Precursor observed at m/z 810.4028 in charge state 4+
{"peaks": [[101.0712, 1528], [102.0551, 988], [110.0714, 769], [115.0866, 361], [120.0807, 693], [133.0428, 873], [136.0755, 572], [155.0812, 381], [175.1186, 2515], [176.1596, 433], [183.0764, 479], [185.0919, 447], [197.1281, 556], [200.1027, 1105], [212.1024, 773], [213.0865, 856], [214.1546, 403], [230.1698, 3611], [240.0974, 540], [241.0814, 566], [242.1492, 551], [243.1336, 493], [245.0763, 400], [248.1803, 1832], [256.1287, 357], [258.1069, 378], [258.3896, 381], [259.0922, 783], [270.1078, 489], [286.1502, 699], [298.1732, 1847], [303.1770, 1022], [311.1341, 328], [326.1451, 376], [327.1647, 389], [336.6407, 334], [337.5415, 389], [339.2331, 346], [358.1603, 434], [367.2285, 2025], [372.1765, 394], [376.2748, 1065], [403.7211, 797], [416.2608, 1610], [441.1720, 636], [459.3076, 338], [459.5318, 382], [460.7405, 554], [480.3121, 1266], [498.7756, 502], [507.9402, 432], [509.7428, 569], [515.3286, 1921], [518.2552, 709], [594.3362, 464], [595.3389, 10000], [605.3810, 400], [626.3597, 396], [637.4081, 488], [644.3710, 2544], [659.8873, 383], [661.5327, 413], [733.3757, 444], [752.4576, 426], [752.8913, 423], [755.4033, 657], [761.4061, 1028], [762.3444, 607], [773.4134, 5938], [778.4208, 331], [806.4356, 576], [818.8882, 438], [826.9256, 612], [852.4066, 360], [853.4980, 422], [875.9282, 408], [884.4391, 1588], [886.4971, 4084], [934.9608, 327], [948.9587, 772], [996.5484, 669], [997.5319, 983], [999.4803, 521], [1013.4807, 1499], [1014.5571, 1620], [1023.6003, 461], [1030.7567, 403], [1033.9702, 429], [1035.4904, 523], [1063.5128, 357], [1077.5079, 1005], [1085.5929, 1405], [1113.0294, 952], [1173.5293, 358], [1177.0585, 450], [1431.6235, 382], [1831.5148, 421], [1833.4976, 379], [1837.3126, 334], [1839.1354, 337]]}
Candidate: [TMT6plex]-HLDPNNDEK[TMT6plex]MDEEQAQIEEVLQR
Conf.: confident, 99%
Not ruled out: none found
Elemental formula: C130[13C]8H222N36[15N]2O49S
Backbone bonds with an ion: 20 of 22
Source protein: Utrophin (Utrn, E9Q6R7)
Position in protein: 1793-1815
Residues whose order the peaks leave open: P4-N5, E8-K9
Fragment matches: 101.07 imm Q | 102.06 imm E | 110.07 imm H | 175.12 y_1+ | 185.09 DP-CO internal | 200.10 QA internal | 212.10 PN internal | 213.09 DP internal | 214.15 QI-CO internal | 230.17 tag ion | 240.10 EQ-H2O internal | 241.08 EE-H2O internal | 242.15 QI internal | 243.13 IE internal | 245.08 DE internal | 258.11 EQ internal | 259.09 EE internal | 286.15 y_2-NH3+ | 298.17 b_3++ | 303.18 y_2+ | 326.15 PNN internal | 339.23 a_1+ | 358.16 EEV internal | 367.23 b_1+ | 372.18 IEE internal | 403.72 b_5++ | 416.26 y_3+ | 441.17 DPNN internal | 460.74 b_6++ | 480.31 b_2+ | 498.78 y_8-H2O++ | 507.94 b_9+++ | 509.74 b_7-NH3++ | 515.33 y_4+ | 518.26 b_7++ | 595.34 b_3+ | 626.36 y_5-H2O+ | 644.37 y_5+ | 733.38 DEK[TMT6plex]M internal | 752.89 b_9-NH3++ | 755.40 y_6-H2O+ | 761.41 b_9++ | 773.41 y_6+ | 806.44 b_5+ | 826.93 b_10++ | 875.93 b_11-NH3++ | 884.44 b_11++ | 886.50 y_7+ | 948.96 b_12++ | 996.55 y_8-H2O+ | 997.53 y_8-NH3+ | 1013.48 b_13++ | 1014.56 y_8+ | 1077.51 b_14++ | 1085.59 y_9+ | 1113.03 b_15++ | 1177.06 b_16++

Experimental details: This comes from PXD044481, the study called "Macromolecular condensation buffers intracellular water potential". The sample under study is from Mus musculus. Sample details: material: primary lung fibroblasts; tmt channels: control, hypoosmotic, hyperosmotic, low temperature, high temperature (duplicates) mixed in one run. Digested with trypsin. Fragmentation was carried out by HCD, with Q Exactive as the instrument.